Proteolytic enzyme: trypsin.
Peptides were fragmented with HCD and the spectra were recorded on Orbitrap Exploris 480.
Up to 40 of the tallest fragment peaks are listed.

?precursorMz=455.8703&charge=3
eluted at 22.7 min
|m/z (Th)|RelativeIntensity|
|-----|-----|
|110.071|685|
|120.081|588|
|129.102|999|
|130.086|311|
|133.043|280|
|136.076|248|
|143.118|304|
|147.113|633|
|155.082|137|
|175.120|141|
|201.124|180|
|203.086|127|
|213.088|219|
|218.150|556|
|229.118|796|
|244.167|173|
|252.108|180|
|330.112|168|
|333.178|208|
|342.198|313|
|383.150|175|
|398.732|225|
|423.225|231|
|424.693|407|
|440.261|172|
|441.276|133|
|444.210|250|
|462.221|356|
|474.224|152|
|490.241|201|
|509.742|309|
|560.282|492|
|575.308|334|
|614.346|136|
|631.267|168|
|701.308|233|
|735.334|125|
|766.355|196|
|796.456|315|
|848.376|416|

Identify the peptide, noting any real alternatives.
MNHFTC[Carbamidomethyl]LEDAK
Probability correct: 99%

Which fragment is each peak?
- imm H, 110.071
- imm F, 120.081
- y1-H2O, 129.102
- y1-NH3, 130.086
- imm C(cam), 133.043
- y1, 147.113
- y2-NH3, 201.124
- y2, 218.150
- y3, 333.178
- b3, 383.150
- y4-H2O, 444.210
- y4, 462.221
- y5, 575.308
- b5, 631.267
- y6, 735.334